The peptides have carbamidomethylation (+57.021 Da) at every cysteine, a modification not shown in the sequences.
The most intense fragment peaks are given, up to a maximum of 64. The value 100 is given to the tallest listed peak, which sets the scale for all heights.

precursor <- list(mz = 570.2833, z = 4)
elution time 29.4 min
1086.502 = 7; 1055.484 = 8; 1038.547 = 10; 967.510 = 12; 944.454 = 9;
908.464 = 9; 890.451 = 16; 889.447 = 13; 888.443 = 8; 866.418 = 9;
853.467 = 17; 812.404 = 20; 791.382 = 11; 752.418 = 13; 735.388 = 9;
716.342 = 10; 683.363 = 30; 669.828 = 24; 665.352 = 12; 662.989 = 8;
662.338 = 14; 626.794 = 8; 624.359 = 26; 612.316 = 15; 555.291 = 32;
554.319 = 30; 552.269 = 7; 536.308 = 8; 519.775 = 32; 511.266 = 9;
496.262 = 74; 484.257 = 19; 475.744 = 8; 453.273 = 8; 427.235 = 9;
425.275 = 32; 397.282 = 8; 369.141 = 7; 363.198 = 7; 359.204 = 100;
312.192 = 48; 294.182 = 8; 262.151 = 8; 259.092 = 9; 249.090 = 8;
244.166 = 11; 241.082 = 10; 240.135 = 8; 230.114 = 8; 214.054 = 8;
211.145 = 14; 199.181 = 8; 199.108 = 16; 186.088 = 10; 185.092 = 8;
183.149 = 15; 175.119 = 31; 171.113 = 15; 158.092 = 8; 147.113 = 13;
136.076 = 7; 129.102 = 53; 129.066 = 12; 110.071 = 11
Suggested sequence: TPIIEEEQN[Deamidated]NAANTQKHPSR, 90%
PTMs: deamidation on N9 | Share of listed intensity explained: 74% | Bond coverage: 18 of 19 | Source protein: Oxidation resistance protein 1 (OXR1, Q8N573) | Taxon: Homo sapiens | Residues the ladder does not order: T1-P2
Annotation: 359.20 (y3), 496.26 (y4), 312.19 (b3), 519.78 (y9++), 425.28 (b4), 555.29 (y10++), 175.12 (y1), 683.36 (b6), 554.32 (b5), 624.36 (y5), 669.83 (y12++), 812.40 (b7), 484.26 (y8++), 853.47 (y7), 199.11 (b2), 183.15 (int PI-CO), 612.32 (y11++), 171.11 (a2), 211.15 (int PI), 752.42 (y6), 967.51 (y8), 665.35 (b6-H2O), 110.07 (imm H), 186.09 (int NA), 1038.55 (y9), 241.08 (int EE-H2O), 427.24 (y7++), 259.09 (int EE), 735.39 (y6-NH3), 511.27 (y9-NH3++), 1055.48 (b9), 230.11 (int TQ), 185.09 (int PS), 262.15 (y2), 294.18 (b3-H2O), 453.27 (int PIIE), 397.28 (a4), 158.09 (y1-NH3), 536.31 (b5-H2O), 475.74 (y8-NH3++)

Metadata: In terms of species, the sample is from Homo sapiens. Sample conditions: clinical group: histologically normal; time: adult; material: frontal cortex; extract: basic reversed-phase peptide fractionation; method: basic reversed-phase fractionation, LTQ Orbitrap Elite; fraction: 04. Digestion: trypsin. Tandem mass spectra were obtained by HCD.